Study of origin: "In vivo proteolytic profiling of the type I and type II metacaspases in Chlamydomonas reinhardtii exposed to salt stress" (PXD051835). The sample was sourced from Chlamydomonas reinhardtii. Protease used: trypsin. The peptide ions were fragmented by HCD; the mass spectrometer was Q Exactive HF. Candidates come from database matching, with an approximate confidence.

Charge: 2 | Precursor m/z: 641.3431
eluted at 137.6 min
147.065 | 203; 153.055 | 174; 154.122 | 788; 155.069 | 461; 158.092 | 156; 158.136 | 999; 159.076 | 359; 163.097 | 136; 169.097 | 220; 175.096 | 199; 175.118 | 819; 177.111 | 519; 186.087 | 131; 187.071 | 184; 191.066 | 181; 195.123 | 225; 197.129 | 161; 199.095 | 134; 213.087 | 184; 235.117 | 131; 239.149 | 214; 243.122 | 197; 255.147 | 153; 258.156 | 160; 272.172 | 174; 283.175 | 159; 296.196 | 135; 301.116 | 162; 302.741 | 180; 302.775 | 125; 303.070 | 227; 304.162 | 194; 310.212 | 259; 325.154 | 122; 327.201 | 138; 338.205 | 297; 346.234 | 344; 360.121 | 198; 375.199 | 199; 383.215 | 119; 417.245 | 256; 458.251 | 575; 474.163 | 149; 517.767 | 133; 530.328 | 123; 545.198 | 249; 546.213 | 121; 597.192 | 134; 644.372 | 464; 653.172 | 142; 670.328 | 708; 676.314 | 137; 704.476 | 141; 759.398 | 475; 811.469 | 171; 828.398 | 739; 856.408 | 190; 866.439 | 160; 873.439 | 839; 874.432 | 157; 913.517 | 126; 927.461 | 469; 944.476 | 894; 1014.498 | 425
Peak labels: 944.476 y8 | 873.439 y7 | 175.118 y1 | 759.398 y6 | 644.372 y5 | 338.205 b3 | 310.212 a3 | 417.245 y3 | 304.162 y2 | 856.408 y7-NH3 | 301.116 int. AND | 197.129 a2 | 158.092 y1-NH3 | 530.328 y4
Candidate peptides:
#1 (-17.03)-QLIANDNLLER	almost certain, 99%
Modified residues: cyclisation to pyroglutamate on the N-terminus | Formula: C55H92N16O19 | Theoretical neutral mass: 1280.6725 Da | Precursor error: -0.6 ppm | Backbone bonds with an ion: 8 of 10 | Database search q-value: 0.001 | Order not fixed by the main ion series: Q1-I3